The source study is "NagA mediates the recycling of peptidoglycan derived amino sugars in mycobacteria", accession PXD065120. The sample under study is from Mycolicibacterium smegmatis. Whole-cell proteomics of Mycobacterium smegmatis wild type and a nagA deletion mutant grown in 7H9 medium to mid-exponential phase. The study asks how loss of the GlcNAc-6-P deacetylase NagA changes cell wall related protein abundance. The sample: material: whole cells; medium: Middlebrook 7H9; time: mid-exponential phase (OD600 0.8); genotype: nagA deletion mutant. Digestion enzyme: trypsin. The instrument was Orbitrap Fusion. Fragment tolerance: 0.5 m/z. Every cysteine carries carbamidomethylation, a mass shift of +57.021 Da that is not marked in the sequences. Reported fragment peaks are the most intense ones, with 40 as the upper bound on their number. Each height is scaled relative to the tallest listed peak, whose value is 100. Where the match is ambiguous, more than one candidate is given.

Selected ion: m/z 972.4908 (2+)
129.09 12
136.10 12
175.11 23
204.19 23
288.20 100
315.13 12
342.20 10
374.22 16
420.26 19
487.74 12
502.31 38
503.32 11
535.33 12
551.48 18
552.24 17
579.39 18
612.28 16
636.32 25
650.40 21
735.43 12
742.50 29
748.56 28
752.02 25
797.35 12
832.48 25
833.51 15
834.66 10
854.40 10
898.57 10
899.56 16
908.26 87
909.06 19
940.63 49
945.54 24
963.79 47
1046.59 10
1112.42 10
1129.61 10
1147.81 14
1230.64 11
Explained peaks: 204.19 is y2, 420.26 is y4, 535.33 is y5, 636.32 is y6, 735.43 is y7, 945.54 is y9, 1046.59 is y10, 752.02 is y14^2+, 579.39 is b6, 650.40 is b7, 797.35 is b8, 898.57 is b9, 899.56 is b18^2+, 129.09 is y1-H2O, 1129.61 is y11-H2O, 315.13 is y3-H2O or a4, 963.79 is prec-H2O^2+
First choice: IGATVHAM[+15.9949]TTPLVTDSEGK (99%)
Modifications: oxidation on M8 | Formula: C82H138N22O30S | Monoisotopic mass: 1942.9670 Da | Precursor mass error: +0.0 ppm | Matched intensity: 35% | Cleavages seen: 12 of 18 | Protein: Tyrosine--tRNA ligase (tyrS, A0QYR4) | Protein positions: 219-237 | Species: Mycolicibacterium smegmatis | Order not shown by the fragments: I1-V5, P11-L12, S16-E17